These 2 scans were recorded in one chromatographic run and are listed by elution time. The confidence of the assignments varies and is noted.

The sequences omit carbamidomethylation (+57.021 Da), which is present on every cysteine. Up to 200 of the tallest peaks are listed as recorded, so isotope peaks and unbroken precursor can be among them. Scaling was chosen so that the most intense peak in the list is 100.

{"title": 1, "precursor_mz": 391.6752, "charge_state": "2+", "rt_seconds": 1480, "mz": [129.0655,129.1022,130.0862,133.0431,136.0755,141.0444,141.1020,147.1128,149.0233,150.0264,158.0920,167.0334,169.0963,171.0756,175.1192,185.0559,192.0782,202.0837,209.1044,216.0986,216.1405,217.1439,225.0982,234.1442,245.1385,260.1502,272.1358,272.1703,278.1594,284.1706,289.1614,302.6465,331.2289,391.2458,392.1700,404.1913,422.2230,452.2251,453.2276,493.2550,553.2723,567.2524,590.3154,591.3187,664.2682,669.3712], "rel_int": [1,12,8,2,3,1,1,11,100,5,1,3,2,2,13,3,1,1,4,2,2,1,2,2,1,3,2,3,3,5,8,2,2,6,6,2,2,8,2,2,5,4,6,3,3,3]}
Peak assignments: 136.08 imm. Y; 158.09 y1-NH3; 175.12 y1; 216.10 b2; 272.14 y3-NH3; 289.16 y3; 452.23 y4; 453.23 y4 iso1; 567.25 y5
Hits:
- SQDYGGR (60%)

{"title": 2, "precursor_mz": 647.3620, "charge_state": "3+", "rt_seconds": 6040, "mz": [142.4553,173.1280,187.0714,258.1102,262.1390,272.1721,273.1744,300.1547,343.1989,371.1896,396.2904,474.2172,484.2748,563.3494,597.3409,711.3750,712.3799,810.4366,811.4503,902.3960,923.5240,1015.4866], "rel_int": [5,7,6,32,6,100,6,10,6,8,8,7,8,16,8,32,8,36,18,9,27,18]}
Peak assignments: none
Hits: unidentified

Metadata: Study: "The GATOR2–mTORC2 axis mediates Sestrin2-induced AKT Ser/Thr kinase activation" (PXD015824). Taxon: Homo sapiens. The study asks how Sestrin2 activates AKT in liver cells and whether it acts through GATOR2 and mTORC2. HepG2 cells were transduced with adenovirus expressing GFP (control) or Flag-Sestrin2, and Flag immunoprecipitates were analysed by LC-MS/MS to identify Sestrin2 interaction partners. Conditions of this sample: strain: HepG2; material: cell lysate; extract: anti-Flag pull-down; time: 24 h after adenovirus. The proteins underwent trypsin digestion. Tandem mass spectra were obtained on Orbitrap Fusion by means of HCD fragmentation.